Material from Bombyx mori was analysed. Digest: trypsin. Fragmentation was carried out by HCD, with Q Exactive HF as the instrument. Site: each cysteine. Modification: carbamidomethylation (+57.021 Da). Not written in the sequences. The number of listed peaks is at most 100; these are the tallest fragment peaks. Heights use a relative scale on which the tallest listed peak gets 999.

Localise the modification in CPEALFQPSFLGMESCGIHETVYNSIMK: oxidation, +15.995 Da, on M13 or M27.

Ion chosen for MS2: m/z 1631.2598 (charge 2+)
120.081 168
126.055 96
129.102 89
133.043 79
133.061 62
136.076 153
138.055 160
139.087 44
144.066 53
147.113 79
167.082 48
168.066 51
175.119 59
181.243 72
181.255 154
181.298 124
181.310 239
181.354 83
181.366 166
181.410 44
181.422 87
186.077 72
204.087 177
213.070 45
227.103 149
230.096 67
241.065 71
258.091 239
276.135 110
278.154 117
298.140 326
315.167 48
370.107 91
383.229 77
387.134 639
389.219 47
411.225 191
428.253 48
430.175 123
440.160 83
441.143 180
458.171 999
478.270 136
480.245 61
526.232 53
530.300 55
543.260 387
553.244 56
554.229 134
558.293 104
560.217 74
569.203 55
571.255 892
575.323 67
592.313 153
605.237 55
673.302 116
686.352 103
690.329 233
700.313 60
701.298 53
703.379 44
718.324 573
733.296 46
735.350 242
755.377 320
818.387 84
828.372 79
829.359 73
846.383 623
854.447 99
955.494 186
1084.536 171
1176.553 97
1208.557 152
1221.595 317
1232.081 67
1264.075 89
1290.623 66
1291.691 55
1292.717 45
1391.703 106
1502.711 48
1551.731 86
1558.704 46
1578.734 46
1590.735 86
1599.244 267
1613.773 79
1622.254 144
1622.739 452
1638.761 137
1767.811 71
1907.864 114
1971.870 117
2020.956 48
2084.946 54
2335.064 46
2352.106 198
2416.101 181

When tested against y6 at 755.377, y8 at 955.494 and y10 at 1221.595, the placement at M13 holds and the placement at M27 does not. The site is M13: CPEALFQPSFLGM[+15.9949]ESCGIHETVYNSIMK.

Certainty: 0.99
Assignments:
147.113: y1 +K
278.154: y2 +M
478.270: y4 +SI
592.313: y5 +N
755.377: y6 +Y
854.447: y7 +V
955.494: y8 +T
1084.536: y9 +E
1221.595: y10 +H
1391.703: y12 +GI
1551.731: y13 +C
1638.761: y14 +S
1767.811: y15 +E
1971.870: y17 +GM[+15.9949]
2084.946: y18 +L
2416.101: y21 +PSF
1208.557: y21^2+
1502.711: y26^2+
258.091: b2 +CP
387.134: b3 +E
458.171: b4 +A
571.255: b5 +L
718.324: b6 +F
846.383: b7 +Q
1290.623: b11
129.102: y1-18
1907.864: y17-64
2020.956: y18-64
2352.106: y21-64
1176.553: y21-64^2+
1264.075: y22-17^2+
440.160: b4-18
553.244: b5-18
700.313: b6-18
828.372: b7-18
829.359: b7-17
133.043: a1
230.096: a2
430.175: a4
543.260: a5
690.329: a6
818.387: a7
1599.244: parent-64^2+
1622.739: parent-17^2+
227.103: int. PE
276.135: int. FQ
298.140: int. PEA
315.167: int. NSI
389.219: int. LFQ
411.225: int. PEAL
558.293: int. PEALF
686.352: int. PEALFQ
120.081: F immonium
136.076: Y immonium